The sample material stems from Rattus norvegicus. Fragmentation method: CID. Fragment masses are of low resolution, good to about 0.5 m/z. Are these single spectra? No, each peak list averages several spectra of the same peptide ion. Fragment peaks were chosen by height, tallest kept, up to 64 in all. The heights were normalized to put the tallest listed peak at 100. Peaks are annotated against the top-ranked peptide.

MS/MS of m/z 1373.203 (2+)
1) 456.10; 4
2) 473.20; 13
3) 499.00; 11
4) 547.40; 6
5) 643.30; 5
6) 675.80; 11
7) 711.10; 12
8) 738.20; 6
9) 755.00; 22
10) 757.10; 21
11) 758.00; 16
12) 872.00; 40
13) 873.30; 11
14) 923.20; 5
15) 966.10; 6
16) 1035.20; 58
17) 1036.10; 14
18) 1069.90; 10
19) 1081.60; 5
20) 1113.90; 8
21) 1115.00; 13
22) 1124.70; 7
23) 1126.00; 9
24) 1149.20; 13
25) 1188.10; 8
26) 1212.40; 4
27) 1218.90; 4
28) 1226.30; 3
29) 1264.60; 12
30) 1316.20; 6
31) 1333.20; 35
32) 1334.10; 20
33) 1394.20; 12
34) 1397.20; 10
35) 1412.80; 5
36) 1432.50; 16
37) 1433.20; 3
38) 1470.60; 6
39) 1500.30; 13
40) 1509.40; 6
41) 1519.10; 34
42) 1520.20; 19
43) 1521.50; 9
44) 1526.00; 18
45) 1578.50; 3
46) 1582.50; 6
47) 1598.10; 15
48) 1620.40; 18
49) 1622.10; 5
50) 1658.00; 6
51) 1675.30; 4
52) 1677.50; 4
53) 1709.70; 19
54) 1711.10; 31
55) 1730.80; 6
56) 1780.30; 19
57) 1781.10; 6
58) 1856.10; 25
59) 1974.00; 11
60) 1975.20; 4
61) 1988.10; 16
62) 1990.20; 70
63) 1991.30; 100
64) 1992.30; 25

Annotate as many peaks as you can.
473.20 = y4 | 643.30 = y6 +AV | 757.10 = y7 +N | 872.00 = y8 +D | 1035.20 = y9 +Y | 1333.20 = y12 +NAI | 1432.50 = y13 +V | 1620.40 = y15 +TS | 1188.10 = y21^2 | 499.00 = b5 | 755.00 = b7 +QQ | 1226.30 = b11 | 456.10 = y4-NH3 | 1115.00 = y20-H2O^2 | 738.20 = b7-NH3 | 1509.40 = b14-NH3 | 1036.10 = y9 M+1 | 1334.10 = y12 M+1

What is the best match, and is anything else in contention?
- VTGLQQQPLC(cam)TSVNAIYDNAVQGLR (prob. 99%)

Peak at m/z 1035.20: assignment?
The ion y9 gives the peak at m/z 1035.20; it corresponds to the last 9 residues (YDNAVQGLR), charge 1+.